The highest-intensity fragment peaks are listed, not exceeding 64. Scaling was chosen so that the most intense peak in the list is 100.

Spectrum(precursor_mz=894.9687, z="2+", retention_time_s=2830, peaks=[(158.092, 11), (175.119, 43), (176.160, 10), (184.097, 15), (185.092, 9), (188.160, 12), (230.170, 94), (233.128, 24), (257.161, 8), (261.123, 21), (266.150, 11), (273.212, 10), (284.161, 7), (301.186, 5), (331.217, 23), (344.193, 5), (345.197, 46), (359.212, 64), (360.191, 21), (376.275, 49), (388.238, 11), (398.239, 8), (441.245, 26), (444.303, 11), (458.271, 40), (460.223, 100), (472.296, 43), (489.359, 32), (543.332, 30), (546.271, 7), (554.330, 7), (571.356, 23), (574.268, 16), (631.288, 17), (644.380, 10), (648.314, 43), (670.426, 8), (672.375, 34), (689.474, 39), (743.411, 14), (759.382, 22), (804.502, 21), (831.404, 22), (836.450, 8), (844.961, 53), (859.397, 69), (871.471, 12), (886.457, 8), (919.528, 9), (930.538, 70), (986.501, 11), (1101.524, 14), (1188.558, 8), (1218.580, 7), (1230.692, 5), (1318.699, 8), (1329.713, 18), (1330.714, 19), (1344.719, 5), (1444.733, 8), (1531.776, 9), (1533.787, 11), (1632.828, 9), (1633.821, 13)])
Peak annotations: 158.092 is y1-NH3 | 175.119 is y1 | 230.170 is tag ion | 257.161 is y2-NH3 | 266.150 is int(PSV-H2O) | 284.161 is int(PSV) | 344.193 is y3-NH3 | 345.197 is b1 | 360.191 is int(PYV) | 441.245 is y4-NH3 | 458.271 is y4 | 460.223 is b2 | 546.271 is a3 | 554.330 is y5-NH3 | 571.356 is y5 | 574.268 is b3 | 631.288 is b4 | 670.426 is y6 | 831.404 is a5 | 859.397 is b5 | 886.457 is precursor-NH3++ | 930.538 is y8 | 1218.580 is b8 | 1329.713 is y11 | 1330.714 is y11 M+1 | 1444.733 is y12
Plausible peptides:
1. [TMT6plex]-DDNGK[Succinyl]PYVLPSVR - probable, 90%
Chemical formula: C76[13C]4H126N19[15N]O26; Monoisotopic mass: 1787.9257 Da; Explained intensity: 49%; Bond coverage: 9 of 12; Source protein: Aspartate aminotransferase, mitochondrial (Got2, P05202); Residues: 69-81; Protein's organism: Mus musculus

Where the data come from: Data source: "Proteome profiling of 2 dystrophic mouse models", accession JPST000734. Species sampled: Mus musculus. Cleaved with trypsin. The instrument in this experiment was Q Exactive; ions were fragmented by HCD.